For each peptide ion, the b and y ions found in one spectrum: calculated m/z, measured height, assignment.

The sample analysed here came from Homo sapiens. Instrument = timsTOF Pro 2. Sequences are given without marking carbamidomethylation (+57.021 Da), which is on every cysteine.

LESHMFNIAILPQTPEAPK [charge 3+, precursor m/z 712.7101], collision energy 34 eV
315.203:31 (y3)
430.192:50 (b7^2)
434.232:74 (y8^2)
467.225:37 (b4)
486.734:74 (b8^2)
490.774:53 (y9^2)
522.253:41 (b9^2)
541.298:57 (y5)
598.265:26 (b5)
642.346:30 (y6)
745.334:28 (b6)
770.404:43 (y7)
846.943:20 (b15^2)
859.377:17 (b7)
867.457:63 (y8)
972.461:35 (b8)
980.541:100 (y9)
1043.498:29 (b9)
1093.625:19 (y10)
1156.582:40 (b10)
1164.662:17 (y11)
1269.666:22 (b11)

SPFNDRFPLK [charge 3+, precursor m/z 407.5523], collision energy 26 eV
332.160:47 (b3)
357.250:27 (y3)
359.169:64 (b6^2)
445.248:100 (y7^2)
504.318:32 (y4)
518.782:94 (y8^2)
567.309:41 (y9^2)
660.419:26 (y5)
775.446:41 (y6)
864.400:37 (b7)
889.489:62 (y7)
1036.557:27 (y8)

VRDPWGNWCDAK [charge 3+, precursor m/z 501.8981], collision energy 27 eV
468.257:46 (b4)
518.719:96 (y8^2)
679.287:41 (y5)
679.291:67 (b11^2)
793.330:72 (y6)
825.400:72 (b7)
850.351:100 (y7)

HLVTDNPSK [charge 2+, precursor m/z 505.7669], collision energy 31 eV
251.150:55 (b2)
331.198:68 (y3)
350.219:100 (b3)
451.266:43 (b4)
566.293:66 (b5)
661.315:20 (y6)
680.336:64 (b6)
760.384:52 (y7)
864.421:23 (b8)
873.468:26 (y8)

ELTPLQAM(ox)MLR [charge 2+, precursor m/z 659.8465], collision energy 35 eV
243.134:48 (b2)
419.243:60 (y3)
566.279:66 (y4)
637.316:61 (y5)
753.414:22 (b7)
765.375:100 (y6)
878.459:62 (y7)
975.511:49 (y8)
1076.559:21 (y9)